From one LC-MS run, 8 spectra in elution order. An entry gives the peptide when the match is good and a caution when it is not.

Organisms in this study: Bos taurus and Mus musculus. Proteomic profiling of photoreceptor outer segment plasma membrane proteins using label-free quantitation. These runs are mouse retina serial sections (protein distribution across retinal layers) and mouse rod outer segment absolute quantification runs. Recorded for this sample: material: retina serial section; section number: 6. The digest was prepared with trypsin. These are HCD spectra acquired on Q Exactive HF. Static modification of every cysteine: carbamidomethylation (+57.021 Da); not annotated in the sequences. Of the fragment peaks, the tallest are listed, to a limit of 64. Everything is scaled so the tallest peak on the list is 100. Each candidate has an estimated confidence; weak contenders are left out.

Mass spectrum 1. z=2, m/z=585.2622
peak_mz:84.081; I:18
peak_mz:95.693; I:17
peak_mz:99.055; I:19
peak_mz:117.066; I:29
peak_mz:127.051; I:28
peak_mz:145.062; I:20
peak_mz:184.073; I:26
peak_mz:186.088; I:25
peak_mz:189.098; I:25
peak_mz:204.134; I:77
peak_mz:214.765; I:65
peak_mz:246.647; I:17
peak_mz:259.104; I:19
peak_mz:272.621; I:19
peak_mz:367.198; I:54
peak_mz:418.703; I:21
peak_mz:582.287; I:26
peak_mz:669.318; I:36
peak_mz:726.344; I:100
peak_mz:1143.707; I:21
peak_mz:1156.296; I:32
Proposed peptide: GSGGGQGSTNYGK
Certainty: 0.99
PTMs: none | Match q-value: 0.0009 | Observed mass: 1168.510 Da
Interpreted peaks: 84.081 = imm(K-NH3); 117.066 = a2+; 127.051 = b2-H2O+; 145.062 = b2+; 184.073 = b3-H2O+; 186.088 = int GQ; 204.134 = y2+; 259.104 = b4+; 367.198 = y3+; 418.703 = y8-H2O++; 582.287 = y5+; 669.318 = y6+; 726.344 = y7+

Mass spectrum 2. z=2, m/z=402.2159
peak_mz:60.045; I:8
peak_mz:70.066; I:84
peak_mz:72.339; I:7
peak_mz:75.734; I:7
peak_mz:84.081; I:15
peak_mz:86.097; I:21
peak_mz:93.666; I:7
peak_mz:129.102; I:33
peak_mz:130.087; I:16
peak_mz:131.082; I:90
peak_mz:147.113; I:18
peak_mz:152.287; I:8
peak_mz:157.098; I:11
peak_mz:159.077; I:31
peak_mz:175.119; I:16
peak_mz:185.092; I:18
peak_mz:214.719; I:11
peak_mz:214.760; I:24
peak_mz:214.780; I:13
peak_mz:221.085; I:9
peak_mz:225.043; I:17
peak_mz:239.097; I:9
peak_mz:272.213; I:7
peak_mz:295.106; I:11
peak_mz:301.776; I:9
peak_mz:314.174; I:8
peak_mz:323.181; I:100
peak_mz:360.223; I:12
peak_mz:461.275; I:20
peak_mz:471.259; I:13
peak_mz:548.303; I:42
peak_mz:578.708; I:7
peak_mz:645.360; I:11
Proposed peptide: SAPSTGGVK
Certainty: 0.85
PTMs: none | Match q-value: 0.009 | Observed mass: 802.417 Da
Interpreted peaks: 60.045 = a1+; 70.066 = imm(P); 84.081 = imm(K-NH3); 129.102 = y1-H2O+; 130.087 = y1-NH3+; 131.082 = a2+; 147.113 = y1+; 157.098 = int GV; 159.077 = b2+; 185.092 = int PS; 314.174 = y7-H2O++; 323.181 = y7++; 360.223 = y4+; 461.275 = y5+; 548.303 = y6+; 645.360 = y7+

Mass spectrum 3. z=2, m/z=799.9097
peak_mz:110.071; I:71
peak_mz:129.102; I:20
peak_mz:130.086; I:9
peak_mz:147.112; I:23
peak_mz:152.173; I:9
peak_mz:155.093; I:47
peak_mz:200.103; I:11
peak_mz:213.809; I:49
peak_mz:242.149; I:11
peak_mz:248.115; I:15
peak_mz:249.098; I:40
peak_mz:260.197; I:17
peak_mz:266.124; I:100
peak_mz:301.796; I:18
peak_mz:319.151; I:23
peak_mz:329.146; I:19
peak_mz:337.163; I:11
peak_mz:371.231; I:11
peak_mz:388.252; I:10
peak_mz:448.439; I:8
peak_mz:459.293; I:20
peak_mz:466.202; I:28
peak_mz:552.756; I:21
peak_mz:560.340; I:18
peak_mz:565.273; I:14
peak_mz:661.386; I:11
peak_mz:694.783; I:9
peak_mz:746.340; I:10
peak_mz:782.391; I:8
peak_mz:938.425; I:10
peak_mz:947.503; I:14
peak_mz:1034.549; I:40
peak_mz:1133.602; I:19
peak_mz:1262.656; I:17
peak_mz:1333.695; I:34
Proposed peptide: HQAEVSGTQTTAQLK
Certainty: 0.99
PTMs: none | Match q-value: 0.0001 | Observed mass: 1597.805 Da
Interpreted peaks: 110.071 = imm(H); 129.102 = y1-H2O+; 130.086 = y1-NH3+; 147.112 = y1+; 200.103 = int QA; 242.149 = int QL; 248.115 = b2-H2O+; 249.098 = b2-NH3+; 260.197 = y2+; 266.124 = b2+; 319.151 = b3-H2O+; 329.146 = int QAE; 337.163 = b3+; 371.231 = y3-NH3+; 388.252 = y3+; 459.293 = y4+; 466.202 = b4+; 560.340 = y5+; 565.273 = b5+; 661.386 = y6+; 938.425 = b9+; 947.503 = y9+; 1034.549 = y10+; 1133.602 = y11+; 1262.656 = y12+; 1333.695 = y13+

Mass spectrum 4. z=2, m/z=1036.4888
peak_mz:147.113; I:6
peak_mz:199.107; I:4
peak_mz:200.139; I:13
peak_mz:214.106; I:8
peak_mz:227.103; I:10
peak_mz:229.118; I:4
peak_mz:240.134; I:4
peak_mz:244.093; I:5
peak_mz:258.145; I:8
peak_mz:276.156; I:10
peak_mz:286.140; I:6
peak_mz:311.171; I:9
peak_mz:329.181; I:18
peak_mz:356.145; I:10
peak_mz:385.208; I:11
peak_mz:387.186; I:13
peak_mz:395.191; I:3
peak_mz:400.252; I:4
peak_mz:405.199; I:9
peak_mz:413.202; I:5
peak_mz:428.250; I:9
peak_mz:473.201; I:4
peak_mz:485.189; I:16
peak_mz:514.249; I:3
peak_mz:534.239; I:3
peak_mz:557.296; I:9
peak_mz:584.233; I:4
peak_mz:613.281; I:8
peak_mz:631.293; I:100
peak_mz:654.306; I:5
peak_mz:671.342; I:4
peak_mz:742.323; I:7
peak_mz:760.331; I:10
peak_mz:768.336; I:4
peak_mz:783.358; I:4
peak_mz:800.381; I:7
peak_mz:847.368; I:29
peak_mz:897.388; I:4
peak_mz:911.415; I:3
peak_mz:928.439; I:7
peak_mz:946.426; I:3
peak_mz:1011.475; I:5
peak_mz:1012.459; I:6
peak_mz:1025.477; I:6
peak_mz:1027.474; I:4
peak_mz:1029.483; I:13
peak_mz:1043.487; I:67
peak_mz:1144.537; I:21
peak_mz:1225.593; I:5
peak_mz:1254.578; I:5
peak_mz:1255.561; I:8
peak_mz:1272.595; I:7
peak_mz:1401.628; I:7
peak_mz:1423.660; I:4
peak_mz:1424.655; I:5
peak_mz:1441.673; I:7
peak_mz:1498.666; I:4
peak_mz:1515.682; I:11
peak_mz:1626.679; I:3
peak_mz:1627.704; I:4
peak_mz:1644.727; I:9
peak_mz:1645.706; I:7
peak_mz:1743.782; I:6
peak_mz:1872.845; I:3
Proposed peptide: AKEVENEQTPVSEPEEEK
Certainty: 0.99
PTMs: none | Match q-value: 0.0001 | Observed mass: 2070.963 Da
Interpreted peaks: 147.113 = y1+; 199.107 = int TP; 200.139 = b2+; 227.103 = int EP; 229.118 = int EV; 244.093 = int EN; 258.145 = y2-H2O+; 276.156 = y2+; 311.171 = b3-H2O+; 329.181 = b3+; 356.145 = int EPE; 385.208 = int TPVS; 387.186 = y3-H2O+; 400.252 = a4+; 405.199 = y3+; 413.202 = int PVSE; 428.250 = b4+; 473.201 = int NEQT; 485.189 = int EPEE; 534.239 = y4+; 557.296 = b5+; 613.281 = y5-H2O+; 631.293 = y5+; 654.306 = b6-NH3+; 671.342 = b6+; 742.323 = y6-H2O+; 760.331 = y6+; 783.358 = b7-NH3+; 800.381 = b7+; 847.368 = y7+; 911.415 = b8-NH3+; 928.439 = b8+; 946.426 = y8+; 1011.475 = b9-H2O+; 1012.459 = b9-NH3+; 1025.477 = y9-H2O+; 1027.474 = prec-H2O++; 1029.483 = b9+; 1043.487 = y9+; 1144.537 = y10+; 1225.593 = b11+; 1254.578 = y11-H2O+; 1255.561 = y11-NH3+; 1272.595 = y11+; 1401.628 = y12+; 1423.660 = b13-H2O+; 1424.655 = b13-NH3+; 1441.673 = b13+; 1498.666 = y13-NH3+; 1515.682 = y13+; 1627.704 = y14-NH3+; 1644.727 = y14+; 1743.782 = y15+; 1872.845 = y16+

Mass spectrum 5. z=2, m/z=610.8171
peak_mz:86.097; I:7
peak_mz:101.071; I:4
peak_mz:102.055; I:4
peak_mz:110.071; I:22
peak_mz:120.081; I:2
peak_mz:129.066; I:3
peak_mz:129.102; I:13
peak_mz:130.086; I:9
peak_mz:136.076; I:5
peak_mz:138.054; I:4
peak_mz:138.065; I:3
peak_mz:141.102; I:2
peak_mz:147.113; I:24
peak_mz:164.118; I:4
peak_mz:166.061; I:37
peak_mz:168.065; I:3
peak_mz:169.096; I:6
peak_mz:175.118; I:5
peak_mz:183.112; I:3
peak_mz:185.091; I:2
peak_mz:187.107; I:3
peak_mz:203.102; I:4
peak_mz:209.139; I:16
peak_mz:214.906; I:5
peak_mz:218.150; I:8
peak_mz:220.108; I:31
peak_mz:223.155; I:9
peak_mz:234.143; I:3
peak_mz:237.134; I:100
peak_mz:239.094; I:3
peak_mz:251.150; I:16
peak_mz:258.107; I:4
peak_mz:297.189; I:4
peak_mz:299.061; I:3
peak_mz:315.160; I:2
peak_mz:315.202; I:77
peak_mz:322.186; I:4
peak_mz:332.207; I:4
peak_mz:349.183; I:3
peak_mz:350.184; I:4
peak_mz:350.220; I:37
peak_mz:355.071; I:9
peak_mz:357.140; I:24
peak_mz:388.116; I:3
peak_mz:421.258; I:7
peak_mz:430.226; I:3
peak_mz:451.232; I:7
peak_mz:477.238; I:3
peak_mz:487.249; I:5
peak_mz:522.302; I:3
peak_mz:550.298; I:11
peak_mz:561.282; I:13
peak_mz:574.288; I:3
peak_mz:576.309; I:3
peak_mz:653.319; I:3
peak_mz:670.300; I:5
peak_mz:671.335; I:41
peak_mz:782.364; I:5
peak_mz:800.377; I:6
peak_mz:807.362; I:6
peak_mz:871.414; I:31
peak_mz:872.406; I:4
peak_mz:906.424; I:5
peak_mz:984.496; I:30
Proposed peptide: VHLAEPSGDPAK
Certainty: 0.99
PTMs: none | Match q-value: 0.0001 | Observed mass: 1219.620 Da
Interpreted peaks: 86.097 = imm(L/I); 102.055 = imm(E); 110.071 = imm(H); 129.102 = y1-H2O+; 130.086 = y1-NH3+; 141.102 = int PA-CO; 147.113 = y1+; 169.096 = int PA; 185.091 = int PS; 209.139 = a2+; 218.150 = y2+; 223.155 = int HL-CO; 237.134 = b2+; 251.150 = int HL; 297.189 = y3-H2O+; 315.202 = y3+; 322.186 = int HLA; 332.207 = b3-H2O+; 350.220 = b3+; 357.140 = int PSGD; 421.258 = b4+; 430.226 = y4+; 451.232 = int HLAE; 487.249 = y5+; 522.302 = a5+; 550.298 = b5+; 561.282 = y11++; 574.288 = y6+; 653.319 = y7-H2O+; 671.335 = y7+; 782.364 = y8-H2O+; 800.377 = y8+; 871.414 = y9+; 906.424 = b9+; 984.496 = y10+

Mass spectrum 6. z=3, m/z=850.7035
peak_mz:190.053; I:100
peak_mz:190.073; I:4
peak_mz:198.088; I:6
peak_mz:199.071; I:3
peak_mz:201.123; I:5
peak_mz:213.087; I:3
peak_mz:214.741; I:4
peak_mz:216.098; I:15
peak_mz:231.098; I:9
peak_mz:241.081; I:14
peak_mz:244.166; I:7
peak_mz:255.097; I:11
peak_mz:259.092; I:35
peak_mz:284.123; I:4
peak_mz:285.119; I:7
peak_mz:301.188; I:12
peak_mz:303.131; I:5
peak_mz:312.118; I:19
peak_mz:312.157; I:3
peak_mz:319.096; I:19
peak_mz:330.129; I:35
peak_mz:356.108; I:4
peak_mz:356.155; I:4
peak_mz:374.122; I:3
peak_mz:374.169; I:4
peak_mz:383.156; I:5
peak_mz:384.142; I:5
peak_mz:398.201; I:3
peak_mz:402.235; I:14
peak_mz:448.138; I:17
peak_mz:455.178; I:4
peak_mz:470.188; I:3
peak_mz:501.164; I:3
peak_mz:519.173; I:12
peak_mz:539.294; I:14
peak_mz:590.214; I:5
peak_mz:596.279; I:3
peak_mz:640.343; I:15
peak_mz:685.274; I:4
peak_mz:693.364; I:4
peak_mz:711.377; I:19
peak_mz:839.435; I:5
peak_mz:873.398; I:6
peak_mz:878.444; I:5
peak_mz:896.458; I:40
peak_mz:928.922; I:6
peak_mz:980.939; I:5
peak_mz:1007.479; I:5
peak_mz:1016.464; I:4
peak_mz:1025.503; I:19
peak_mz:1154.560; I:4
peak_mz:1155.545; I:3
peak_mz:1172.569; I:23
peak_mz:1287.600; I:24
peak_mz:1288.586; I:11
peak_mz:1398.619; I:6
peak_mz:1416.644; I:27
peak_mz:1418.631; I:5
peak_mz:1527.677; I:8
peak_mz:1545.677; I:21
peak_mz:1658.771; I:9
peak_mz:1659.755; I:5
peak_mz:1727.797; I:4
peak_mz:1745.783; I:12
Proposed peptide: [Acetyl]-M[Oxidation]EEAASQSLEEDFEGQATHTGPK
Certainty: 0.99
PTMs: acetylation on the N-terminus and oxidation on M1 | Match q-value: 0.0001 | Observed mass: 2549.089 Da
Interpreted peaks: 190.053 = b1+; 198.088 = int SQ-H2O; 201.123 = int SL; 216.098 = int SQ; 231.098 = int EE-CO; 241.081 = int EE-H2O; 244.166 = y2+; 255.097 = b2-CH4SO+; 259.092 = int EE; 285.119 = int SQS-H2O; 301.188 = y3+; 303.131 = int SQS; 312.118 = int EEA-H2O; 312.157 = y6-NH3++; 319.096 = b2+; 330.129 = int EEA; 356.108 = int EED-H2O; 374.122 = int EED; 374.169 = int ASQS; 384.142 = b3-CH4SO+; 402.235 = y4+; 448.138 = b3+; 455.178 = b4-CH4SO+; 501.164 = b4-H2O+; 519.173 = b4+; 539.294 = y5+; 590.214 = b5+; 640.343 = y6+; 693.364 = y7-H2O+; 711.377 = y7+; 839.435 = y8+; 873.398 = y16++; 878.444 = y9-H2O+; 896.458 = y9+; 928.922 = y17-NH3++; 980.939 = y18++; 1007.479 = y10-H2O+; 1016.464 = y19++; 1025.503 = y10+; 1154.560 = y11-H2O+; 1155.545 = y11-NH3+; 1172.569 = y11+; 1287.600 = y12+; 1398.619 = y13-H2O+; 1416.644 = y13+; 1527.677 = y14-H2O+; 1545.677 = y14+; 1658.771 = y15+; 1727.797 = y16-H2O+; 1745.783 = y16+

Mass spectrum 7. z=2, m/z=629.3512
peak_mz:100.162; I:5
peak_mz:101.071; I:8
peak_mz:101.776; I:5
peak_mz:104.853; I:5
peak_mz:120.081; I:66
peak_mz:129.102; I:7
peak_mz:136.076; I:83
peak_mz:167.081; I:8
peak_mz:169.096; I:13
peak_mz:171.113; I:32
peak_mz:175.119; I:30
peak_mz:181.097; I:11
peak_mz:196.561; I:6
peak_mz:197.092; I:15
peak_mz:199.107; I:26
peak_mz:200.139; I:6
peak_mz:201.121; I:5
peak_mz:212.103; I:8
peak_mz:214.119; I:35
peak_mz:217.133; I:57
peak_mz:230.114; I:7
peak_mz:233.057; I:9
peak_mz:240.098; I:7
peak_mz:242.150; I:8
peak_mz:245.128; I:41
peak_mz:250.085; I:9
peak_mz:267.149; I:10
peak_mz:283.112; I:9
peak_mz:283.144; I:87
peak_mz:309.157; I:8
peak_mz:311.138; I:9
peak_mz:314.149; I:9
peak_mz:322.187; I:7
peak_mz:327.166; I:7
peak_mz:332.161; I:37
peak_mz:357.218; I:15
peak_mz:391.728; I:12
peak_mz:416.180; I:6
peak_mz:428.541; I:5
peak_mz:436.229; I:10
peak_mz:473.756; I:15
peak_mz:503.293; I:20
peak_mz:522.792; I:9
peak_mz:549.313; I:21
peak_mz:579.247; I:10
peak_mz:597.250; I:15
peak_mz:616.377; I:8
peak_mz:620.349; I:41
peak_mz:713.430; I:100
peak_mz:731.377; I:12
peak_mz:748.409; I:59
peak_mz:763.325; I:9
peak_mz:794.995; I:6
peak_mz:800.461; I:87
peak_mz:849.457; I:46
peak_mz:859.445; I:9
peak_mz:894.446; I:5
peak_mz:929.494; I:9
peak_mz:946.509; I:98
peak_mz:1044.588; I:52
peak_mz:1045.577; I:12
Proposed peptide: VNPFSPLGTGIR
Certainty: 0.99
PTMs: none | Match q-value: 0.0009 | Observed mass: 1256.688 Da
Interpreted peaks: 120.081 = imm(F); 175.119 = y1+; 197.092 = b2-NH3+; 214.119 = b2+; 314.149 = int PFS-H2O; 332.161 = int PFS; 357.218 = y7++; 391.728 = y8-H2O++; 503.293 = y5+; 522.792 = y10++; 616.377 = y6+; 620.349 = prec-H2O++; 713.430 = y7+; 800.461 = y8+; 1044.588 = y10+

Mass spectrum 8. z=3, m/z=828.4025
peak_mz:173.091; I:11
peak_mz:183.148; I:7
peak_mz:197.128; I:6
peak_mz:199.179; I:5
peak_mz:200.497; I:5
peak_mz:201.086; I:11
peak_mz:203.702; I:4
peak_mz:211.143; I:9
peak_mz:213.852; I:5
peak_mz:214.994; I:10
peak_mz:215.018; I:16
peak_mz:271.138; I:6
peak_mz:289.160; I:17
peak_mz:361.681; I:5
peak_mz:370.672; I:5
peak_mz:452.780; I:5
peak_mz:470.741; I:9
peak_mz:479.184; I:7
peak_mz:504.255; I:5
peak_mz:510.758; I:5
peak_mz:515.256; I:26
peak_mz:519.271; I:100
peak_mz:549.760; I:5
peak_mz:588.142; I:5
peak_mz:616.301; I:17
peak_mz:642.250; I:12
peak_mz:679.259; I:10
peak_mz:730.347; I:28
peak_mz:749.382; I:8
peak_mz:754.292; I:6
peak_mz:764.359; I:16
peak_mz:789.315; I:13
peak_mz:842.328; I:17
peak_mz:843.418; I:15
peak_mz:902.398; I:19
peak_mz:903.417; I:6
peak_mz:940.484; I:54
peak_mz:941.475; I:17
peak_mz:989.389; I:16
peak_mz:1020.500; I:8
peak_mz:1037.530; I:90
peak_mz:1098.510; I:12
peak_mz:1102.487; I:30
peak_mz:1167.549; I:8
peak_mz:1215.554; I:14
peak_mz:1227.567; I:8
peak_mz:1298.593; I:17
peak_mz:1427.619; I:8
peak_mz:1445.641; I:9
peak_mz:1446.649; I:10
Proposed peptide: no peptide assigned
Observed mass: 2482.186 Da